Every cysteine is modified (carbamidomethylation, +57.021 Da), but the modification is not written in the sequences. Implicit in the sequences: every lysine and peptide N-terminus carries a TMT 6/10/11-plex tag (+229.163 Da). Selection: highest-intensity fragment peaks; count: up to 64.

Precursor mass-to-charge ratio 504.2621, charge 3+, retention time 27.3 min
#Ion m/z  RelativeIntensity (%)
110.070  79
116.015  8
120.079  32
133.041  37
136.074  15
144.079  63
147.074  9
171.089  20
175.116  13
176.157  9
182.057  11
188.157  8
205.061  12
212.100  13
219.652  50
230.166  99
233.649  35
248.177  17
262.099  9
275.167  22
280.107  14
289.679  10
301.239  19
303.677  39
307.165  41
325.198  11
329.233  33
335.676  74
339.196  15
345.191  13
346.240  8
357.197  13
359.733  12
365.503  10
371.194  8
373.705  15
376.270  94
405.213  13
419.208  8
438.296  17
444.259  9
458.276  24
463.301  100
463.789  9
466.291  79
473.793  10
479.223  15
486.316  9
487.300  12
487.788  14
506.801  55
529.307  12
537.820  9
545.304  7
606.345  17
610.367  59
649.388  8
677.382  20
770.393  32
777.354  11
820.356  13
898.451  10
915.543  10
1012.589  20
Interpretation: VHM(ox)GACFSK
Probability correct: 0.99
Other possibilities: nothing close
Modified residues: oxidation on M3 | Molecular formula: C60[13C]8H109N15[15N]2O17S2 | Share of listed intensity explained: 56% | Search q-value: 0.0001 | Residues whose order the peaks leave open: none
Fragment ions:
463.301 y2
230.166 tag ion
376.270 y1
110.070 immonium H
466.291 b2
335.676 b4++
610.367 y3
307.165 b3++
133.041 immonium C(cam)
233.649 b2++
329.233 b1
120.079 immonium F
770.393 y4
677.382 b5-CH4SO
301.239 a1
606.345 b4-CH4SO
438.296 a2
205.061 internal M(ox)G
898.451 y6
371.194 b5++

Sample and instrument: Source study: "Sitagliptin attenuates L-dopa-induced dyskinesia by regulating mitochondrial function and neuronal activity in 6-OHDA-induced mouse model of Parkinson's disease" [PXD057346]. The sample originates from Mus musculus. The sample: run type: fraction series; material: striatum; mixed conditions: vehicle + L-dopa and sitagliptin + L-dopa; fraction: fraction 01. The digestion used trypsin. Instrument: Orbitrap Exploris 240; fragmentation: HCD.